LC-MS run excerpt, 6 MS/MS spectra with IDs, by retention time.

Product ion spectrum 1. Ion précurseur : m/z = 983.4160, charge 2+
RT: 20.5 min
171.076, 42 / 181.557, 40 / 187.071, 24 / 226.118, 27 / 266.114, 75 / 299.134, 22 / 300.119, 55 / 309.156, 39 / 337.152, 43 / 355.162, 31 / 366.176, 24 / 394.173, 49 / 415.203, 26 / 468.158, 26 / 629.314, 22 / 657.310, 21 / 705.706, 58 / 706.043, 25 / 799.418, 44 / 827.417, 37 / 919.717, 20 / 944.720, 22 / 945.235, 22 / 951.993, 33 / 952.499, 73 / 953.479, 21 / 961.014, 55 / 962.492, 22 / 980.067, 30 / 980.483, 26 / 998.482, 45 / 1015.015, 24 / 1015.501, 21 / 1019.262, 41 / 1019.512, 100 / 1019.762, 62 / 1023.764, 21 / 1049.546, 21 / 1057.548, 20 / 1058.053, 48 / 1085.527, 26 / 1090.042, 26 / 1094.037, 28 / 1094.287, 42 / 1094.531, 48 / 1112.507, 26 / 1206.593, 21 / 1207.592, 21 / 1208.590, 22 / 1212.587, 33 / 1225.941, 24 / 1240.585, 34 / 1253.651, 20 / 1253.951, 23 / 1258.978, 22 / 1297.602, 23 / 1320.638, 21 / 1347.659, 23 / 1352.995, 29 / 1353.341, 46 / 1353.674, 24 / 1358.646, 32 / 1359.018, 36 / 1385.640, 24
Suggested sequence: GNSRGGGAGLGNNQGSNM[Oxidation]GGGM
Probability correct: 0.85
Not ruled out: nothing close
Marked peaks:
171.076, 42 [n/a] / 181.557, 40 [n/a] / 187.071, 24 [n/a] / 226.118, 27 [n/a] / 266.114, 75 [n/a] / 299.134, 22 [n/a] / 300.119, 55 [n/a] / 309.156, 39 [n/a] / 337.152, 43 [n/a] / 355.162, 31 [n/a] / 366.176, 24 [n/a] / 394.173, 49 [n/a] / 415.203, 26 [b4] / 468.158, 26 [y5] / 629.314, 22 [a8] / 657.310, 21 [b8] / 705.706, 58 [n/a] / 706.043, 25 [n/a] / 799.418, 44 [a10] / 827.417, 37 [b10] / 919.717, 20 [n/a] / 944.720, 22 [n/a] / 945.235, 22 [n/a] / 951.993, 33 [n/a] / 952.499, 73 [n/a] / 953.479, 21 [n/a] / 961.014, 55 [n/a] / 962.492, 22 [n/a] / 980.067, 30 [n/a] / 980.483, 26 [b12-H2O] / 998.482, 45 [b12] / 1015.015, 24 [n/a] / 1015.501, 21 [n/a] / 1019.262, 41 [n/a] / 1019.512, 100 [n/a] / 1019.762, 62 [n/a] / 1023.764, 21 [n/a] / 1049.546, 21 [n/a] / 1057.548, 20 [n/a] / 1058.053, 48 [n/a] / 1085.527, 26 [n/a] / 1090.042, 26 [n/a] / 1094.037, 28 [n/a] / 1094.287, 42 [n/a] / 1094.531, 48 [n/a] / 1112.507, 26 [b13] / 1206.593, 21 [n/a] / 1207.592, 21 [n/a] / 1208.590, 22 [n/a] / 1212.587, 33 [a14] / 1225.941, 24 [n/a] / 1240.585, 34 [b14] / 1253.651, 20 [n/a] / 1253.951, 23 [n/a] / 1258.978, 22 [n/a] / 1297.602, 23 [b15] / 1320.638, 21 [n/a] / 1347.659, 23 [n/a] / 1352.995, 29 [n/a] / 1353.341, 46 [n/a] / 1353.674, 24 [n/a] / 1358.646, 32 [n/a] / 1359.018, 36 [n/a] / 1385.640, 24 [n/a]

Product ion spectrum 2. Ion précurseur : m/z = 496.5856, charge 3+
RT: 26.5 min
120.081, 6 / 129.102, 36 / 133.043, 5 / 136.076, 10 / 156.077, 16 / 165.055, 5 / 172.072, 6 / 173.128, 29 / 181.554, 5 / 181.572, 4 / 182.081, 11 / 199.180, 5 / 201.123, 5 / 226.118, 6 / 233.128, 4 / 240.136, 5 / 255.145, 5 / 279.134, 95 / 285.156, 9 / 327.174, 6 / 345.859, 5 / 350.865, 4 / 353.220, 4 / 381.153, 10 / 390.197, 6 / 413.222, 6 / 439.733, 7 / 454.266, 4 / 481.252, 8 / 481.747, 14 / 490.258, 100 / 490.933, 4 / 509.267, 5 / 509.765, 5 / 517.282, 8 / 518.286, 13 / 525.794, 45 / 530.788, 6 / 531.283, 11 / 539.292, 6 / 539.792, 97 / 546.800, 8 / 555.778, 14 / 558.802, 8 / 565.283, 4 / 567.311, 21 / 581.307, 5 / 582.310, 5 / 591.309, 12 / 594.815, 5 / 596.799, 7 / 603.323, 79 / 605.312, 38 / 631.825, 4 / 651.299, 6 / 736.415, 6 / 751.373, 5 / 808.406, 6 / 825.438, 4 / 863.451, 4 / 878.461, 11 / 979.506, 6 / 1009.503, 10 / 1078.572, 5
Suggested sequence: SLKNRHQDVMPY
Probability correct: 0.99
Not ruled out: nothing close
Marked peaks:
120.081, 6 [n/a] / 129.102, 36 [n/a] / 133.043, 5 [n/a] / 136.076, 10 [immonium Y] / 156.077, 16 [n/a] / 165.055, 5 [n/a] / 172.072, 6 [n/a] / 173.128, 29 [a2] / 181.554, 5 [n/a] / 181.572, 4 [n/a] / 182.081, 11 [y1] / 199.180, 5 [n/a] / 201.123, 5 [b2] / 226.118, 6 [n/a] / 233.128, 4 [n/a] / 240.136, 5 [n/a] / 255.145, 5 [n/a] / 279.134, 95 [y2] / 285.156, 9 [n/a] / 327.174, 6 [n/a] / 345.859, 5 [n/a] / 350.865, 4 [n/a] / 353.220, 4 [n/a] / 381.153, 10 [HQD internal] / 390.197, 6 [n/a] / 413.222, 6 [n/a] / 439.733, 7 [n/a] / 454.266, 4 [n/a] / 481.252, 8 [b8-H2O 2+] / 481.747, 14 [b8-NH3 2+] / 490.258, 100 [b8 2+] / 490.933, 4 [n/a] / 509.267, 5 [n/a] / 509.765, 5 [n/a] / 517.282, 8 [n/a] / 518.286, 13 [n/a] / 525.794, 45 [n/a] / 530.788, 6 [b9-H2O 2+] / 531.283, 11 [b9-NH3 2+] / 539.292, 6 [n/a] / 539.792, 97 [b9 2+] / 546.800, 8 [n/a] / 555.778, 14 [n/a] / 558.802, 8 [n/a] / 565.283, 4 [n/a] / 567.311, 21 [n/a] / 581.307, 5 [n/a] / 582.310, 5 [n/a] / 591.309, 12 [n/a] / 594.815, 5 [n/a] / 596.799, 7 [b10-NH3 2+] / 603.323, 79 [n/a] / 605.312, 38 [b10 2+] / 631.825, 4 [n/a] / 651.299, 6 [n/a] / 736.415, 6 [b6] / 751.373, 5 [n/a] / 808.406, 6 [n/a] / 825.438, 4 [n/a] / 863.451, 4 [n/a] / 878.461, 11 [n/a] / 979.506, 6 [b8] / 1009.503, 10 [n/a] / 1078.572, 5 [b9]

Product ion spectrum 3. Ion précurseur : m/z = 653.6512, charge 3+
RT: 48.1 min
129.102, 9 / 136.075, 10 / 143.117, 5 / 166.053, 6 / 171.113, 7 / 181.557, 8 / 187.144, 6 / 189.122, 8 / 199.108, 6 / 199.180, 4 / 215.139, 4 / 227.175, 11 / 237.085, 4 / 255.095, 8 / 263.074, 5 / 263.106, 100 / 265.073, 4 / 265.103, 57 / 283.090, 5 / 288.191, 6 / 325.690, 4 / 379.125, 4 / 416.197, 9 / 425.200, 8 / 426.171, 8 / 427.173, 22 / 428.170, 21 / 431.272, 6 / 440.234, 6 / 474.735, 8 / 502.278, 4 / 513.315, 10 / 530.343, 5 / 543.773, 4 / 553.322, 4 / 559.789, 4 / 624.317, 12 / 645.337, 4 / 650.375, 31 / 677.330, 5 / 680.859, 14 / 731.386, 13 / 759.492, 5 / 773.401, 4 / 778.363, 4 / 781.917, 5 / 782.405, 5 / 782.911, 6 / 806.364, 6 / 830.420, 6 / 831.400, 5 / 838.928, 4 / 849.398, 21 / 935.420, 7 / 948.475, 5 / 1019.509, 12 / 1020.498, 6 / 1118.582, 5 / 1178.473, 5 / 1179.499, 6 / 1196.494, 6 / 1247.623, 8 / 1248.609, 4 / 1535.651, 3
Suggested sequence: LRYEDEEC[Carbamidomethyl]TLPIAGRH
Probability correct: 0.90
Not ruled out: nothing close
Marked peaks:
129.102, 9 [n/a] / 136.075, 10 [immonium Y] / 143.117, 5 [n/a] / 166.053, 6 [n/a] / 171.113, 7 [n/a] / 181.557, 8 [n/a] / 187.144, 6 [n/a] / 189.122, 8 [n/a] / 199.108, 6 [n/a] / 199.180, 4 [n/a] / 215.139, 4 [n/a] / 227.175, 11 [n/a] / 237.085, 4 [n/a] / 255.095, 8 [n/a] / 263.074, 5 [n/a] / 263.106, 100 [n/a] / 265.073, 4 [n/a] / 265.103, 57 [n/a] / 283.090, 5 [n/a] / 288.191, 6 [n/a] / 325.690, 4 [y6 2+] / 379.125, 4 [n/a] / 416.197, 9 [n/a] / 425.200, 8 [n/a] / 426.171, 8 [n/a] / 427.173, 22 [n/a] / 428.170, 21 [n/a] / 431.272, 6 [n/a] / 440.234, 6 [y4] / 474.735, 8 [n/a] / 502.278, 4 [n/a] / 513.315, 10 [n/a] / 530.343, 5 [n/a] / 543.773, 4 [n/a] / 553.322, 4 [y5] / 559.789, 4 [n/a] / 624.317, 12 [n/a] / 645.337, 4 [n/a] / 650.375, 31 [y6] / 677.330, 5 [b5] / 680.859, 14 [n/a] / 731.386, 13 [n/a] / 759.492, 5 [n/a] / 773.401, 4 [n/a] / 778.363, 4 [n/a] / 781.917, 5 [n/a] / 782.405, 5 [n/a] / 782.911, 6 [n/a] / 806.364, 6 [b6] / 830.420, 6 [n/a] / 831.400, 5 [n/a] / 838.928, 4 [n/a] / 849.398, 21 [n/a] / 935.420, 7 [b7] / 948.475, 5 [n/a] / 1019.509, 12 [n/a] / 1020.498, 6 [n/a] / 1118.582, 5 [n/a] / 1178.473, 5 [b9-H2O] / 1179.499, 6 [n/a] / 1196.494, 6 [b9] / 1247.623, 8 [n/a] / 1248.609, 4 [n/a] / 1535.651, 3 [n/a]

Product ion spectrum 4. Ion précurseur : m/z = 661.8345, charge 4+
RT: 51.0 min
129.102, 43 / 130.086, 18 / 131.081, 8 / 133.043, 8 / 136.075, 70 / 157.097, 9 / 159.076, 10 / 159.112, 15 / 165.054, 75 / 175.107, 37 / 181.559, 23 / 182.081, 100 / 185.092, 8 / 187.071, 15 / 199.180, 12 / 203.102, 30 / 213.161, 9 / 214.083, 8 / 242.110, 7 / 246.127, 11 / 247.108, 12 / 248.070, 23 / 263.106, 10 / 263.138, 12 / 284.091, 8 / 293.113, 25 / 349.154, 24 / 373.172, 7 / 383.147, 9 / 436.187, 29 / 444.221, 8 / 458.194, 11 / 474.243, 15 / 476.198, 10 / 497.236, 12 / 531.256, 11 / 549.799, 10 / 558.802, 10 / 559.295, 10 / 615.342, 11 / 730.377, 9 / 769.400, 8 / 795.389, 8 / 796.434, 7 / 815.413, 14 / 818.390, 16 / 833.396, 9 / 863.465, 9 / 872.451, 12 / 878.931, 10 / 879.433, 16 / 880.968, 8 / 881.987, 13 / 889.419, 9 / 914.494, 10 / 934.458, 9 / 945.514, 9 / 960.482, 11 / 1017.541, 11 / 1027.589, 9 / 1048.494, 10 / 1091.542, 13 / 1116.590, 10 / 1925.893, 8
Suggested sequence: TTGTDVKDAKVISVSTGTKC[Carbamidomethyl]INGEY
Probability correct: 0.90
Not ruled out: nothing close
Marked peaks:
129.102, 43 [n/a] / 130.086, 18 [n/a] / 131.081, 8 [n/a] / 133.043, 8 [immonium C(cam)] / 136.075, 70 [immonium Y] / 157.097, 9 [n/a] / 159.076, 10 [n/a] / 159.112, 15 [n/a] / 165.054, 75 [n/a] / 175.107, 37 [a2] / 181.559, 23 [n/a] / 182.081, 100 [y1] / 185.092, 8 [b2-H2O] / 187.071, 15 [n/a] / 199.180, 12 [n/a] / 203.102, 30 [b2] / 213.161, 9 [n/a] / 214.083, 8 [n/a] / 242.110, 7 [b3-H2O] / 246.127, 11 [n/a] / 247.108, 12 [n/a] / 248.070, 23 [n/a] / 263.106, 10 [n/a] / 263.138, 12 [n/a] / 284.091, 8 [n/a] / 293.113, 25 [y2-H2O] / 349.154, 24 [n/a] / 373.172, 7 [GTDV internal] / 383.147, 9 [n/a] / 436.187, 29 [n/a] / 444.221, 8 [n/a] / 458.194, 11 [b5-H2O] / 474.243, 15 [n/a] / 476.198, 10 [b5] / 497.236, 12 [n/a] / 531.256, 11 [n/a] / 549.799, 10 [b11-H2O 2+] / 558.802, 10 [b11 2+] / 559.295, 10 [n/a] / 615.342, 11 [b12 2+] / 730.377, 9 [n/a] / 769.400, 8 [n/a] / 795.389, 8 [n/a] / 796.434, 7 [n/a] / 815.413, 14 [n/a] / 818.390, 16 [b8] / 833.396, 9 [n/a] / 863.465, 9 [n/a] / 872.451, 12 [b18-H2O 2+] / 878.931, 10 [n/a] / 879.433, 16 [n/a] / 880.968, 8 [n/a] / 881.987, 13 [n/a] / 889.419, 9 [b9] / 914.494, 10 [n/a] / 934.458, 9 [n/a] / 945.514, 9 [b19 2+] / 960.482, 11 [n/a] / 1017.541, 11 [n/a] / 1027.589, 9 [n/a] / 1048.494, 10 [n/a] / 1091.542, 13 [n/a] / 1116.590, 10 [b11] / 1925.893, 8 [n/a]

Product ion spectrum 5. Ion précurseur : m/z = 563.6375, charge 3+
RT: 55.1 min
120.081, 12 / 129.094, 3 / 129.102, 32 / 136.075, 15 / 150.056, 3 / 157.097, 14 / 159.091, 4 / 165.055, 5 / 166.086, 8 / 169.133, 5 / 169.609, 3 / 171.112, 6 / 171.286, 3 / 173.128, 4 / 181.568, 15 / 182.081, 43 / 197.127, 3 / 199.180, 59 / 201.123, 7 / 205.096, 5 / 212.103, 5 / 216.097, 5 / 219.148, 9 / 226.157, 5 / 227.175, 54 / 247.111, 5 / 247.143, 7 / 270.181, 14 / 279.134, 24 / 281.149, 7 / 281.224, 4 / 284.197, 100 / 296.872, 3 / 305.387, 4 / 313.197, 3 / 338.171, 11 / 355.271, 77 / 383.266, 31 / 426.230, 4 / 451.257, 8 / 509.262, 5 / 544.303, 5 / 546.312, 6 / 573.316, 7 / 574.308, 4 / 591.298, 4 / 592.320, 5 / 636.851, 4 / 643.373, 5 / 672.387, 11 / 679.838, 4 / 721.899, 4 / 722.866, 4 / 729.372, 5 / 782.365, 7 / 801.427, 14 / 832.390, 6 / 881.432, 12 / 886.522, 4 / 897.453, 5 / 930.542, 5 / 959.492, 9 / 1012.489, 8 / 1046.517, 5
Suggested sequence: TSVKQVSSAEVRIGPM
Probability correct: 0.90
Not ruled out: nothing close
Marked peaks:
120.081, 12 [n/a] / 129.094, 3 [n/a] / 129.102, 32 [n/a] / 136.075, 15 [n/a] / 150.056, 3 [y1] / 157.097, 14 [n/a] / 159.091, 4 [n/a] / 165.055, 5 [n/a] / 166.086, 8 [n/a] / 169.133, 5 [n/a] / 169.609, 3 [n/a] / 171.112, 6 [n/a] / 171.286, 3 [n/a] / 173.128, 4 [n/a] / 181.568, 15 [n/a] / 182.081, 43 [n/a] / 197.127, 3 [n/a] / 199.180, 59 [n/a] / 201.123, 7 [n/a] / 205.096, 5 [n/a] / 212.103, 5 [n/a] / 216.097, 5 [n/a] / 219.148, 9 [n/a] / 226.157, 5 [n/a] / 227.175, 54 [n/a] / 247.111, 5 [y2] / 247.143, 7 [n/a] / 270.181, 14 [n/a] / 279.134, 24 [n/a] / 281.149, 7 [n/a] / 281.224, 4 [n/a] / 284.197, 100 [n/a] / 296.872, 3 [n/a] / 305.387, 4 [n/a] / 313.197, 3 [n/a] / 338.171, 11 [n/a] / 355.271, 77 [n/a] / 383.266, 31 [n/a] / 426.230, 4 [n/a] / 451.257, 8 [n/a] / 509.262, 5 [b10 2+] / 544.303, 5 [b5] / 546.312, 6 [n/a] / 573.316, 7 [y5] / 574.308, 4 [n/a] / 591.298, 4 [n/a] / 592.320, 5 [n/a] / 636.851, 4 [b12 2+] / 643.373, 5 [b6] / 672.387, 11 [y6] / 679.838, 4 [n/a] / 721.899, 4 [b14 2+] / 722.866, 4 [n/a] / 729.372, 5 [n/a] / 782.365, 7 [n/a] / 801.427, 14 [y7] / 832.390, 6 [n/a] / 881.432, 12 [n/a] / 886.522, 4 [n/a] / 897.453, 5 [n/a] / 930.542, 5 [n/a] / 959.492, 9 [y9] / 1012.489, 8 [n/a] / 1046.517, 5 [y10]

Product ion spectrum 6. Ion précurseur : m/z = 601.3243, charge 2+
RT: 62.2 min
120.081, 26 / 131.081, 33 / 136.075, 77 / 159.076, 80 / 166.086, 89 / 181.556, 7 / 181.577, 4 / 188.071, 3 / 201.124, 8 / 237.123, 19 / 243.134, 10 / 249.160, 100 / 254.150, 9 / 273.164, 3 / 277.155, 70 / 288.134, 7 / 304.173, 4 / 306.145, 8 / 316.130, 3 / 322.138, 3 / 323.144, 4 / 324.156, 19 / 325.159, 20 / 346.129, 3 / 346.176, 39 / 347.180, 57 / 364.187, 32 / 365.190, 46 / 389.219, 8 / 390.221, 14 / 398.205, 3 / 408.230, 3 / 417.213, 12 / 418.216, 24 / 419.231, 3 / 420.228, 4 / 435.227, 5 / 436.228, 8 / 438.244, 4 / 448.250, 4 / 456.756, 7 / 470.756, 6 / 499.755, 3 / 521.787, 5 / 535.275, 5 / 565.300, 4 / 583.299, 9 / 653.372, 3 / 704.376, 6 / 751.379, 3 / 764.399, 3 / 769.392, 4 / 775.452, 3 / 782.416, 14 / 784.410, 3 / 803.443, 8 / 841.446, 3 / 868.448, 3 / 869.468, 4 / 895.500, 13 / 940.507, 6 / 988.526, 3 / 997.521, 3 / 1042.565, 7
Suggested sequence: ASFIERVHEL via the M+1 peak
Probability correct: 0.99
Not ruled out: nothing close
Marked peaks:
120.081, 26 [immonium F] / 131.081, 33 [a2] / 136.075, 77 [n/a] / 159.076, 80 [b2] / 166.086, 89 [n/a] / 181.556, 7 [n/a] / 181.577, 4 [n/a] / 188.071, 3 [n/a] / 201.124, 8 [n/a] / 237.123, 19 [n/a] / 243.134, 10 [y2-H2O] / 249.160, 100 [n/a] / 254.150, 9 [n/a] / 273.164, 3 [n/a] / 277.155, 70 [n/a] / 288.134, 7 [b3-H2O] / 304.173, 4 [n/a] / 306.145, 8 [b3] / 316.130, 3 [n/a] / 322.138, 3 [n/a] / 323.144, 4 [n/a] / 324.156, 19 [n/a] / 325.159, 20 [n/a] / 346.129, 3 [n/a] / 346.176, 39 [n/a] / 347.180, 57 [n/a] / 364.187, 32 [n/a] / 365.190, 46 [n/a] / 389.219, 8 [n/a] / 390.221, 14 [n/a] / 398.205, 3 [y3] / 408.230, 3 [n/a] / 417.213, 12 [n/a] / 418.216, 24 [n/a] / 419.231, 3 [b4] / 420.228, 4 [n/a] / 435.227, 5 [n/a] / 436.228, 8 [n/a] / 438.244, 4 [n/a] / 448.250, 4 [y7 2+] / 456.756, 7 [n/a] / 470.756, 6 [b8 2+] / 499.755, 3 [n/a] / 521.787, 5 [y8 2+] / 535.275, 5 [b9 2+] / 565.300, 4 [y9 2+] / 583.299, 9 [n/a] / 653.372, 3 [y5] / 704.376, 6 [b6] / 751.379, 3 [n/a] / 764.399, 3 [y6-H2O] / 769.392, 4 [n/a] / 775.452, 3 [a7] / 782.416, 14 [y6] / 784.410, 3 [n/a] / 803.443, 8 [b7] / 841.446, 3 [n/a] / 868.448, 3 [n/a] / 869.468, 4 [n/a] / 895.500, 13 [y7] / 940.507, 6 [b8] / 988.526, 3 [n/a] / 997.521, 3 [n/a] / 1042.565, 7 [y8]

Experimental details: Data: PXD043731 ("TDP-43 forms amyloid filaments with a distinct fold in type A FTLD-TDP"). The sample comes from Homo sapiens. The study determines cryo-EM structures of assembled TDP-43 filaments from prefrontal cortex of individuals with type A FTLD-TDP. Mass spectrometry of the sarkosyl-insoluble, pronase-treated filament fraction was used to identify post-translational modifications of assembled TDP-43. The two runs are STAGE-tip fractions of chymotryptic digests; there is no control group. Digestion: chymotrypsin. Instrument: Orbitrap Eclipse; fragmentation: HCD.